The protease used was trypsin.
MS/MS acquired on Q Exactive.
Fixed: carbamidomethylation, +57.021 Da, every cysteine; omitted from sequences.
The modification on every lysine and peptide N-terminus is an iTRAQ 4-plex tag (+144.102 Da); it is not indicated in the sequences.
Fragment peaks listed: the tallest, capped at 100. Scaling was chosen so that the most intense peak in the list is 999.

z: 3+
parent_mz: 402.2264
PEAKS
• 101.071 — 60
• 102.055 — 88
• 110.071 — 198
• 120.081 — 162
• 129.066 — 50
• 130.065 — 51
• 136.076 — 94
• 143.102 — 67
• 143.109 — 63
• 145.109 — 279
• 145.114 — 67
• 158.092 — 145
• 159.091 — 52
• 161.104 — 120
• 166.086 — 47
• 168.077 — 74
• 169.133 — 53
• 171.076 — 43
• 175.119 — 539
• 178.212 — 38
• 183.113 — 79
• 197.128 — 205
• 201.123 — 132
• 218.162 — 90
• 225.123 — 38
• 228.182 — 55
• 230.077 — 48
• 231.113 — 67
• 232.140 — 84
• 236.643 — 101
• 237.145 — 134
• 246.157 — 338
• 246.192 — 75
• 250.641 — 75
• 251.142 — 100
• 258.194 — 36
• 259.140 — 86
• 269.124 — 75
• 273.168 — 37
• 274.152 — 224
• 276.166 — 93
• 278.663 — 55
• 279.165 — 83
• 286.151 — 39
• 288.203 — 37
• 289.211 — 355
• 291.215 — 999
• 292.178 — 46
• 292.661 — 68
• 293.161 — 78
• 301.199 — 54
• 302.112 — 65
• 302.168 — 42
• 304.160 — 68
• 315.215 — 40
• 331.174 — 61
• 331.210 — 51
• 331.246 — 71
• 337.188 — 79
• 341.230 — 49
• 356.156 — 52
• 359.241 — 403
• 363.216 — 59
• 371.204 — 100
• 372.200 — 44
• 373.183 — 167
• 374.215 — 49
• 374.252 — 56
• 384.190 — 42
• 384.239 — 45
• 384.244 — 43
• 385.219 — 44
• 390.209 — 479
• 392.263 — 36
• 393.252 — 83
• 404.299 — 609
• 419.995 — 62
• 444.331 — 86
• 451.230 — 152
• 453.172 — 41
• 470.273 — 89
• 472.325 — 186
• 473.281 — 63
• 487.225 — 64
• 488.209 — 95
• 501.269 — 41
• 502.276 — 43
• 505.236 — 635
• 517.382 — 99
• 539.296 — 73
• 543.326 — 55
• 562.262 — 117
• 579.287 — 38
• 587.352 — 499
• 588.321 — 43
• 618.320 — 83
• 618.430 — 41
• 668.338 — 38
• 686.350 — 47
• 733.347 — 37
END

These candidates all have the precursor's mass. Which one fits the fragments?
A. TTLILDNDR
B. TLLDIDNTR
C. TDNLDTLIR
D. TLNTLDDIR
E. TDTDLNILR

Candidate B.

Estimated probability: 99%
Ions assigned:
- 175.12: y1
- 276.17: y2
- 390.21: y3
- 505.24: y4
- 618.32: y5
- 733.35: y6
- 246.16: b1
- 359.24: b2
- 472.33: b3
- 587.35: b4
- 158.09: y1-NH3
- 259.14: y2-NH3
- 372.20: y3-H2O
- 373.18: y3-NH3
- 487.23: y4-H2O
- 488.21: y4-NH3
- 341.23: b2-H2O
- 218.16: a1
- 331.25: a2
- 444.33: a3
- 145.11: whole tag